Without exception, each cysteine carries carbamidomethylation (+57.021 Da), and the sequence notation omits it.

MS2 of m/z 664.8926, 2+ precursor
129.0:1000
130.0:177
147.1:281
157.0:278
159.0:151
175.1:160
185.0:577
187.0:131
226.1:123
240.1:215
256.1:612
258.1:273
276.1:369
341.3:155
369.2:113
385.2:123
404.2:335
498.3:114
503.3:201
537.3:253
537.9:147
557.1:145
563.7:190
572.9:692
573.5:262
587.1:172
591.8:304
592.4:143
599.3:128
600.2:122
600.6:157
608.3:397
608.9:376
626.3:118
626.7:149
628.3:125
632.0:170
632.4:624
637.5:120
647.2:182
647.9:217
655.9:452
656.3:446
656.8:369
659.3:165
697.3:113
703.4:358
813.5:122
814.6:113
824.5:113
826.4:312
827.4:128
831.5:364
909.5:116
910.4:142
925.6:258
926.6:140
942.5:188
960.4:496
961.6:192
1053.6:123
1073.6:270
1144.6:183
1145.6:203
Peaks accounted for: 147.1: y1 +K | 276.1: y2 +E | 404.2: y3 +K | 503.3: y4 +V | 632.4: y5 +E | 703.4: y6 +A | 831.5: y7 +K | 960.4: y8 +E | 1073.6: y9 +L | 537.3: y9^2+ | 1144.6: y10 +A | 572.9: y10^2+ | 185.0: b2 +LA | 256.1: b3 +A | 369.2: b4 +L | 498.3: b5 +E | 626.3: b6 +K | 697.3: b7 +A | 826.4: b8 +E | 925.6: b9 +V | 1053.6: b10 +K | 591.8: b11^2+ +E | 129.0: y1-18 | 258.1: y2-18 | 813.5: y7-18 | 942.5: y8-18 | 157.0: a2 | 341.3: a4 | 608.3: y11^2+ or b6-18 | 655.9: precursor-18^2+ | 827.4: b8 iso1 | 926.6: b9 iso1 | 961.6: y8 iso1
Best candidate: LAALEKAEVKEK, confident, 99%
Modified residues: none
Calculated monoisotopic mass: 1327.7711 Da
Intensity explained: 65%
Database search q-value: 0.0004
Source protein: Periplakin (PPL, O60437)
Position in protein: 1487-1498
Observed mass: 1327.771 Da
Residues the ladder does not order: L1-A2

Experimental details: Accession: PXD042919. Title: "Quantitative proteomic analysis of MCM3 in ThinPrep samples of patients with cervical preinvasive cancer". Sample species: Homo sapiens. Experimental condition: material: cervical cytology cells (ThinPrep liquid-based sample); method: Orbitrap Fusion, DDA. The digestion used trypsin. Fragment masses are of low resolution, good to about 0.5 m/z.